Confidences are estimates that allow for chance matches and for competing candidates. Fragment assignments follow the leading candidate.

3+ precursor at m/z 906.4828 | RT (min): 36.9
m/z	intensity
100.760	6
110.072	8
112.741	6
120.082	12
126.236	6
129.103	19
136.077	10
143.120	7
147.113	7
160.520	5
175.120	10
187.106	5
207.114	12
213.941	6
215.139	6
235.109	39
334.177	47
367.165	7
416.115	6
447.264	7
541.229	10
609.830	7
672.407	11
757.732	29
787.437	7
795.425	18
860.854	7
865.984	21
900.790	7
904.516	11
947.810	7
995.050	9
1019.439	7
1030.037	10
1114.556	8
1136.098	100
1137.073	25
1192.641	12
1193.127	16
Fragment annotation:
ion	m/z
y1	175.120
y6	672.407
y7	787.437
y16++	865.984
y21++	1136.098
y22++	1192.641
y22+++	795.425
b2	235.109
b3	334.177
b4	447.264
a2	207.114
internal PDNVD	541.229
imm(F)	120.082
What it could be:
  SFVLPDNVDPTKVTASMKDGVLEVR - 90%
Molecular formula: C119H197N31O39S; Precursor mass error: +5.9 ppm; Intensity explained: 55%; Cleavages seen: 7 of 24; Source protein: Hsp20/alpha crystallin family protein (C3Y92_06050, A0A4P6HJQ2); Location: 111-135; Stretches of unproven order: S1-F2, P5-D9, P10-K18, G20-V24

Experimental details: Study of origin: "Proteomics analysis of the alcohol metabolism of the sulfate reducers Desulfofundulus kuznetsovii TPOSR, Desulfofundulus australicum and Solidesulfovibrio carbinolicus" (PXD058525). Experimental condition: material: cells; genotype: wild type; treatment: electron donor: methanol; dose: 20 mM; medium: sulfate basal medium with cobalt and vitamin B12; time: mid-exponential phase. Enzyme used for proteolysis: trypsin. Acquisition details: instrument Orbitrap Exploris 480, fragmentation HCD.